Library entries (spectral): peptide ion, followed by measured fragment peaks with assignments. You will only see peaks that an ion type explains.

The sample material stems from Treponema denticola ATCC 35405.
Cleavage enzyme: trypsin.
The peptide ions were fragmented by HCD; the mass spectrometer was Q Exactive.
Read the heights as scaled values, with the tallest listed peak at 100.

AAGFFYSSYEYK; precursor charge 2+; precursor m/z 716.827
m_z 120.0811 | abundance 100 | ann F immonium
m_z 200.1033 | abundance 31 | ann b3
m_z 143.0818 | abundance 30 | ann b2
m_z 177.1026 | abundance 28 | ann internal GF-28
m_z 136.0759 | abundance 28 | ann Y immonium
m_z 310.1764 | abundance 27 | ann y2
m_z 776.3468 | abundance 16 | ann y6
m_z 129.1025 | abundance 15 | ann y1-18
m_z 939.4104 | abundance 14 | ann y7
m_z 421.2102 | abundance 13 | ann y3-18
m_z 320.1246 | abundance 12 | ann internal YSS-18
m_z 147.1131 | abundance 12 | ann y1
m_z 293.1136 | abundance 12 | ann internal YE
m_z 283.1444 | abundance 11 | ann internal FY-28
m_z 251.1031 | abundance 9 | ann internal YS
m_z 467.1804 | abundance 9 | ann internal SSYE
m_z 1086.4807 | abundance 8 | ann y8
m_z 205.0975 | abundance 8 | ann internal GF
m_z 689.3148 | abundance 8 | ann y5
m_z 602.2824 | abundance 7 | ann y4
m_z 130.0865 | abundance 7 | ann y1-17
m_z 380.1464 | abundance 7 | ann internal SYE
m_z 223.1077 | abundance 7 | ann internal YS-28
m_z 439.2242 | abundance 7 | ann y3
m_z 276.1346 | abundance 7 | ann internal AGF
m_z 311.1401 | abundance 7 | ann internal FY
m_z 267.1495 | abundance 6 | ann internal FF-28
m_z 352.1655 | abundance 6 | ann internal GFF
m_z 338.1344 | abundance 5 | ann internal YSS
m_z 295.1436 | abundance 4 | ann internal FF
Estimated confidence: near certain

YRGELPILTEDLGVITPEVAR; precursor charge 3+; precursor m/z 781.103
m_z 785.4526 | abundance 100 | ann y7
m_z 941.5431 | abundance 89 | ann y9
m_z 829.4580 | abundance 72 | ann b7
m_z 136.0759 | abundance 59 | ann Y immonium
m_z 672.3690 | abundance 59 | ann y6
m_z 571.3205 | abundance 58 | ann y5
m_z 175.1193 | abundance 46 | ann y1
m_z 201.1236 | abundance 44 | ann internal DL-28
m_z 1287.6598 | abundance 43 | ann b11
m_z 619.3206 | abundance 37 | ann b5
m_z 801.4634 | abundance 34 | ann a7
m_z 183.1494 | abundance 33 | ann internal LP-28
m_z 346.1244 | abundance 30 | ann internal TED
m_z 358.6905 | abundance 29 | ann b6^2+
m_z 215.1392 | abundance 29 | ann internal LT
m_z 211.1442 | abundance 28 | ann internal LP
m_z 884.5248 | abundance 25 | ann y8
m_z 227.1025 | abundance 23 | ann internal PE
m_z 345.2258 | abundance 23 | ann y3
m_z 197.1288 | abundance 22 | ann internal LT-18
m_z 506.2363 | abundance 21 | ann b4
m_z 326.1716 | abundance 20 | ann internal PEV
m_z 554.2936 | abundance 19 | ann y5-17
m_z 231.0964 | abundance 17 | ann internal TE
m_z 229.1164 | abundance 15 | ann internal DL
Estimated confidence: very likely